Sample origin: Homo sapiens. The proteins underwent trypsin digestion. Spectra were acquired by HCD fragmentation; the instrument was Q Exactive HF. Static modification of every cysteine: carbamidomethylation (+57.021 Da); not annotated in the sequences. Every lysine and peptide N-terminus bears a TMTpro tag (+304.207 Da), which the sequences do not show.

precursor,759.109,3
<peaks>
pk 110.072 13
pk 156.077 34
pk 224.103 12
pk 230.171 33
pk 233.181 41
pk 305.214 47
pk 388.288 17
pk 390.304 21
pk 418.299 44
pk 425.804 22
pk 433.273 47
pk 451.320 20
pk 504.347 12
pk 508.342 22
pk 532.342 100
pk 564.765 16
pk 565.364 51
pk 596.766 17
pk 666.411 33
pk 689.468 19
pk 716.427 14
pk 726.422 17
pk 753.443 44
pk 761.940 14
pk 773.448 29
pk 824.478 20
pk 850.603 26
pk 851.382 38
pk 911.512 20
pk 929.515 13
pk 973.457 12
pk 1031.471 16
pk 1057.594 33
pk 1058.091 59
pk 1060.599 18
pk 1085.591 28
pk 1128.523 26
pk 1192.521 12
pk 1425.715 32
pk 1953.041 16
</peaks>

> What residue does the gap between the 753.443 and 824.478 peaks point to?
The peaks are 71.035 apart, matching alanine (A) with residue mass 71.037.

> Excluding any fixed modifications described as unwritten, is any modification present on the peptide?
None to report.

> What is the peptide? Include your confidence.
* IKPENSSSASTGGK - very strong, 99%

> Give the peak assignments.
305.214  tag ion
390.304  a1
418.299  b1
425.804  b2^2
451.320  y1
508.342  y2
565.364  y3
666.411  y4
726.422  b8^2
753.443  y5
761.940  b9^2
773.448  KPEN internal
824.478  y6
850.603  b2
911.512  y7
929.515  y13^2
1425.715  y12

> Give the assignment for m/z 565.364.
The signal at m/z 565.364 corresponds to y3, namely the last 3 residues (GGK), charge 1+.

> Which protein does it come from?
Cytospin-A (SPECC1L, Q69YQ0), residues 26 to 39.